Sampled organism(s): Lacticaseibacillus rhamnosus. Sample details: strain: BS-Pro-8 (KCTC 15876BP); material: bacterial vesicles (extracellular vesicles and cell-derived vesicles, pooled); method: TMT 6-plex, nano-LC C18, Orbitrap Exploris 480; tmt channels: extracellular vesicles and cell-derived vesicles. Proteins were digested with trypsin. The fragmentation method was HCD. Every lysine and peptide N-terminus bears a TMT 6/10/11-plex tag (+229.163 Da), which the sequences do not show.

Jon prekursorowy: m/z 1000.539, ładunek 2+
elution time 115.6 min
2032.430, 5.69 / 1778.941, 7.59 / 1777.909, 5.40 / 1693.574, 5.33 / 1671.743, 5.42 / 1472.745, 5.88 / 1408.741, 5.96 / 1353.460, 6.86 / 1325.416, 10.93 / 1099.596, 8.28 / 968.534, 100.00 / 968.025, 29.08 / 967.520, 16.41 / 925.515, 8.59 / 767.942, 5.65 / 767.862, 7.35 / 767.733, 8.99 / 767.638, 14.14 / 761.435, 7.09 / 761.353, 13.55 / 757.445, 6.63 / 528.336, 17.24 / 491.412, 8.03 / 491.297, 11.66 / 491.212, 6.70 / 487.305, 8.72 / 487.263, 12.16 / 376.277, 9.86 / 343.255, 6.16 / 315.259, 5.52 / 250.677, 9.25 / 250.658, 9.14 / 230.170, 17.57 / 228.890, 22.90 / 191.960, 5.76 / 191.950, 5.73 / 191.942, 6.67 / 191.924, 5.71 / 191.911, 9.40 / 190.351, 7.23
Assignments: 376.277 is y1 +K, 757.445 is y4 +YFA, 1099.596 is y8, 1472.745 is y11 +PM[Oxidation]E, 343.255 is b1 +L, 528.336 is b3 +AN, 1408.741 is y11-CH4SO, 315.259 is a1, 968.534 is p-CH4SO(2+), 230.170 is whole tag
Candidate: LANPM[Oxidation]EAEAAYFAK
ID confidence: 90%
Other possibilities: none close
Mods: oxidation on M5
Elemental formula: C85[13C]8H144N18[15N]2O26S
Intensity explained: 39%
Species: Lacticaseibacillus rhamnosus
Order not shown by the fragments: A2-N3, P4-E6, A7-A10, Y11-A13